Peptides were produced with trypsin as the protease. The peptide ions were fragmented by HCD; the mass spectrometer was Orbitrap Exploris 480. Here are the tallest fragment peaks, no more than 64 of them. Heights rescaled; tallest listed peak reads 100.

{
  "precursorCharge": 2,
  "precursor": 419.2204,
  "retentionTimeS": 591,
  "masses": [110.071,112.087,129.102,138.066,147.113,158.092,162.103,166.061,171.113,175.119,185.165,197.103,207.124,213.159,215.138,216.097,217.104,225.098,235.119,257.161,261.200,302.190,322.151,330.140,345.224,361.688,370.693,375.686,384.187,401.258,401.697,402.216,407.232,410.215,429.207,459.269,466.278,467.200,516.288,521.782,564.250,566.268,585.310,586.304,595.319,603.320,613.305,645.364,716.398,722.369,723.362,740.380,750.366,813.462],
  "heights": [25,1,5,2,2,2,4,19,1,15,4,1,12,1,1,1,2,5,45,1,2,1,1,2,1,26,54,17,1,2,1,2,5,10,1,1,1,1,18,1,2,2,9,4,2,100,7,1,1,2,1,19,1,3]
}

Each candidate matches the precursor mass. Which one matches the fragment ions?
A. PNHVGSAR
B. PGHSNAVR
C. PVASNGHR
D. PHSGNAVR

D, PHSGNAVR. Matched b and y fragment ions: 3 for A, 6 for B, 3 for C and 10 for D.

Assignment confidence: 0.99
Annotation:
110.071: imm. H
112.087: imm. R-NH3
158.092: y1-NH3+
171.113: internal-AV
175.119: y1+
197.103: internal-HS-CO
207.124: a2+
225.098: internal-HS
235.119: b2+
257.161: y2-NH3+
322.151: b3+
330.140: internal-SGNA
345.224: y3+
361.688: y7-H2O++
370.693: y7++
410.215: p-H2O++
459.269: y4+
516.288: y5+
564.250: b6+
585.310: y6-H2O+
603.320: y6+
722.369: y7-H2O+
740.380: y7+